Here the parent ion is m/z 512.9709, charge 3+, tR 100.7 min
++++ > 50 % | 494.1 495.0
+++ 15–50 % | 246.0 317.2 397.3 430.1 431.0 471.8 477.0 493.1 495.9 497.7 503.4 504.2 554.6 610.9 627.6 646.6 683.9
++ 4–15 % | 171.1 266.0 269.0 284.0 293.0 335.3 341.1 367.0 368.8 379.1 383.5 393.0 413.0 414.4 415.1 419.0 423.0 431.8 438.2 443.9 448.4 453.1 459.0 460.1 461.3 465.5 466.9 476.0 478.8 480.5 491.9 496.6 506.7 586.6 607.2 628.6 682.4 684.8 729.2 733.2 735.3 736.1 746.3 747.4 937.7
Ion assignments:
171.1: b2
246.0: y2
266.0: b3-H2O
284.0: b3
317.2: y3
368.8: b7++
430.1: y4
497.7: b9++
554.6: b10++
610.9: b11++
627.6: y11++
646.6: b12++
683.9: y12++
First choice: GILPEILEELLAAR
Confidence in the match: strong, 90%
Calculated mass: 1535.8923 Da
Error: -0.9 ppm
Intensity explained: 31%
Stretches of unproven order: G1-I2, P4-L7, A13-R14

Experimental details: Enzymatic digestion was performed using trypsin. The experiment used CID for fragmentation. Low-resolution MS/MS; allow 0.5 m/z on fragment masses.